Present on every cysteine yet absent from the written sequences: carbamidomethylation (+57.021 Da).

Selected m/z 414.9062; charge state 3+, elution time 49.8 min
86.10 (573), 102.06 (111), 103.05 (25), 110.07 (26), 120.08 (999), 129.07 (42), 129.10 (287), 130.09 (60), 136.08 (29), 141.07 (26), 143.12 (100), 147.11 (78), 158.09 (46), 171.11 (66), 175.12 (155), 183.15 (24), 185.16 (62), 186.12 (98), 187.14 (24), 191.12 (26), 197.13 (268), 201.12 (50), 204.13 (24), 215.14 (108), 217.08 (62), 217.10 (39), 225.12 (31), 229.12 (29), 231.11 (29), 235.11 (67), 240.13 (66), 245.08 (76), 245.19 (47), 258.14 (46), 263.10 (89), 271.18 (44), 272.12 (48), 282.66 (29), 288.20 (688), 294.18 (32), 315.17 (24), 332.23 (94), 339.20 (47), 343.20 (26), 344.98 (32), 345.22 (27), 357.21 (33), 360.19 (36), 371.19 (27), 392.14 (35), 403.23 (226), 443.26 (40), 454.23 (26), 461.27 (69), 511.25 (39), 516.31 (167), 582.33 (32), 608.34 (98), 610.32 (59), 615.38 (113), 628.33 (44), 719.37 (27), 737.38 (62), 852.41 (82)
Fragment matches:
288.20 y2
86.10 L/I immonium
403.23 y3
516.31 y4
175.12 y1
615.38 y5
102.06 a1
240.13 b2-H2O
610.32 b6-H2O
201.12 internal ID-CO
272.12 internal VDG
339.20 b3-H2O
258.14 b2
158.09 y1-NH3
628.33 b6
271.18 y2-NH3
511.25 b5-H2O
357.21 b3
229.12 internal ID
371.19 internal VDGV
343.20 internal KVD
454.23 b4-H2O
Suggested sequence: EKVDGVVIDLR, 0.99
Calculated mass: 1241.6980 Da | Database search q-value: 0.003 | Precursor neutral mass: 1241.697 Da

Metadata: The digesting enzyme was trypsin. Measured on Q Exactive (HCD).